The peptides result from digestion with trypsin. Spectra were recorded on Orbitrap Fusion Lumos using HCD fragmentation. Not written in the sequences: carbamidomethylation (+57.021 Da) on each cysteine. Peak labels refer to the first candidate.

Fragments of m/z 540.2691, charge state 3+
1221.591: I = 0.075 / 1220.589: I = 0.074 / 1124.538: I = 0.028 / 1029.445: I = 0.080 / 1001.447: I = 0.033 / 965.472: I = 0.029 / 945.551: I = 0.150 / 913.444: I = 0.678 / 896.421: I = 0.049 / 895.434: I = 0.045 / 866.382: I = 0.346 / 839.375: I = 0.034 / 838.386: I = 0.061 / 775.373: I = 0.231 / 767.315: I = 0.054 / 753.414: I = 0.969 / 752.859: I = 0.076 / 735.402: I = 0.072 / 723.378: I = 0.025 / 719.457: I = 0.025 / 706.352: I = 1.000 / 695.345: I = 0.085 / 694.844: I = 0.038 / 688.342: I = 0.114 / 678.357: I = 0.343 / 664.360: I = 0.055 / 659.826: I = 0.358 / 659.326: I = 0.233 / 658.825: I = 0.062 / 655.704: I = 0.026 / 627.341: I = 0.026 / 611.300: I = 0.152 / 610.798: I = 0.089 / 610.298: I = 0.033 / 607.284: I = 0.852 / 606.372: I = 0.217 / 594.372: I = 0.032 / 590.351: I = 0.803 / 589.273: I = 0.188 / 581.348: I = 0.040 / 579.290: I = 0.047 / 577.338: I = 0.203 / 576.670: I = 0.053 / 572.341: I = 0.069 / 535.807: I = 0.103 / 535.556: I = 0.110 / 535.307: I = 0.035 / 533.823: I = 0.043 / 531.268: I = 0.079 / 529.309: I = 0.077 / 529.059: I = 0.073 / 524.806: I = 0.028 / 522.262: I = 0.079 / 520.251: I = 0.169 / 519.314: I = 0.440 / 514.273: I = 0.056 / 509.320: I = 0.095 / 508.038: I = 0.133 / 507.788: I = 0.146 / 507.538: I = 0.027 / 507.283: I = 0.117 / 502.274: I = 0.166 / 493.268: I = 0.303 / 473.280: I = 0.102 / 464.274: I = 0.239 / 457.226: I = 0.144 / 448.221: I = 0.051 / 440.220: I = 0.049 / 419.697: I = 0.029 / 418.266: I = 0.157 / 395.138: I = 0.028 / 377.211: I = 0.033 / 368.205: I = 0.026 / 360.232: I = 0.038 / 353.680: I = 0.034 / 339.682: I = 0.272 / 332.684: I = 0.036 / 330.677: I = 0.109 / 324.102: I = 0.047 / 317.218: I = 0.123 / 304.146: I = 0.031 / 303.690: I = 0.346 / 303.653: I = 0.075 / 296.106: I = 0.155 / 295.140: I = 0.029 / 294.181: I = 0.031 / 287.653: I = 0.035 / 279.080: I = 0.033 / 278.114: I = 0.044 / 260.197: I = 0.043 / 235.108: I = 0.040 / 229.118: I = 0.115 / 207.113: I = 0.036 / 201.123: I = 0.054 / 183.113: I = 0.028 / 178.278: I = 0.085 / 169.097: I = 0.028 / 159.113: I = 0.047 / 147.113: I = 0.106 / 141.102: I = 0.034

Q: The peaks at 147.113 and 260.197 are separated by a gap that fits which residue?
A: The two peaks differ by 113.084; this matches leucine or isoleucine (L/I), residue mass 113.084.

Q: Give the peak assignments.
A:
147.11: y1
260.20: y2
317.22: y3
159.11: y3++
418.27: y4
519.31: y5
590.35: y6
753.41: y7
377.21: y7++
913.44: y8
457.23: y8++
520.25: b4
607.28: b5
304.15: b5++
706.35: b6
353.68: b6++
866.38: b7
1029.45: b8
201.12: y4-NH3++
572.34: y6-H2O
735.40: y7-H2O
368.21: y7-H2O++
895.43: y8-H2O
896.42: y8-NH3
448.22: y8-H2O++
589.27: b5-H2O
295.14: b5-H2O++
688.34: b6-H2O
579.29: a5
678.36: a6
838.39: a7
1001.45: a8
207.11: int YA-CO
235.11: int YA
296.11: int CY-CO
324.10: int CY
395.14: int CYA

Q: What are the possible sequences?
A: FRTDSVCYATTGLK
Probability correct: 0.99